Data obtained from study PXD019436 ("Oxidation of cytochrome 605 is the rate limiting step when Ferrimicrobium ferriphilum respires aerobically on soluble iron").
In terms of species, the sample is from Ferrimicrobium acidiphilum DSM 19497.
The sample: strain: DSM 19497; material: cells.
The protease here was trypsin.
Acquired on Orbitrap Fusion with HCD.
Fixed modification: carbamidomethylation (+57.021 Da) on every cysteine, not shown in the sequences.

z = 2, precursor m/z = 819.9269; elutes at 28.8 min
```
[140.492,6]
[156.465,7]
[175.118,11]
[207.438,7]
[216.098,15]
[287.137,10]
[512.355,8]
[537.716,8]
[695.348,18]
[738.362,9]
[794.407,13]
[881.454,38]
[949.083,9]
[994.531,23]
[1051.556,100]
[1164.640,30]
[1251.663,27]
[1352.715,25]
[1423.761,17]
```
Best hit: SQATSIGLSVGTQAYR (firm, 99%)
Molecular formula: C69H115N21O25; Theoretical neutral mass: 1637.8373 Da; Precursor mass error: +1.2 ppm; Intensity explained: 86%; Measured neutral mass: 1637.839 Da; Peptide ends: one end was not made by the enzyme; Order not fixed by the main ion series: S1-Q2, G11-Y15
Interpreted peaks:
y10+	1051.556
y8+	881.454
y11+	1164.640
y12+	1251.663
y13+	1352.715
y9+	994.531
y6+	695.348
y14+	1423.761
b2+	216.098
y7+	794.407
y1+	175.118
b3+	287.137